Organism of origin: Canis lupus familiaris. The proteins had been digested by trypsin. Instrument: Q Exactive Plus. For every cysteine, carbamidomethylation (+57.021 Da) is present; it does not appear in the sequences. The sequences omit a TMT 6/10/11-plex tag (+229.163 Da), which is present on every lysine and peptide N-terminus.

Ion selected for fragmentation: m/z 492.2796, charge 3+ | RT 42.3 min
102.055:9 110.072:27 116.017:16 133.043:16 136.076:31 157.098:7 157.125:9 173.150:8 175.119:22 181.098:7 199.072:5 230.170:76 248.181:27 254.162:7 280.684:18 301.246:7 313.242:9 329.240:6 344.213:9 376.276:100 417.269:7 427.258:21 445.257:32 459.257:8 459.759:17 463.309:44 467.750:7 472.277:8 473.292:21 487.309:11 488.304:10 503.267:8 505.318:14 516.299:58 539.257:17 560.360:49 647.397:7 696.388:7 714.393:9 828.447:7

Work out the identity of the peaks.
y1+ (376.28), y2+ (463.31), y3+ (560.36), y3++ (280.68), y4+ (647.40), b1+ (344.21), b2+ (445.26), b3+ (516.30), b5+ (714.39), b6+ (828.45), b5-H2O+ (696.39), a2+ (417.27), a3+ (488.30), intact tag (230.17)

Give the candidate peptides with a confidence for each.
NTAPTNSPSK - confident

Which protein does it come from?
Fetuin B (FETUB, A0A8C0NZ33), residues 287 to 296.

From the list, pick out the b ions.
b1, b2, b3, b5 and b6.

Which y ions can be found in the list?
y1, y2, y3 and y4.

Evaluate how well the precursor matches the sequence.
Calculated m/z 492.2804 implies an error of -1.6 ppm.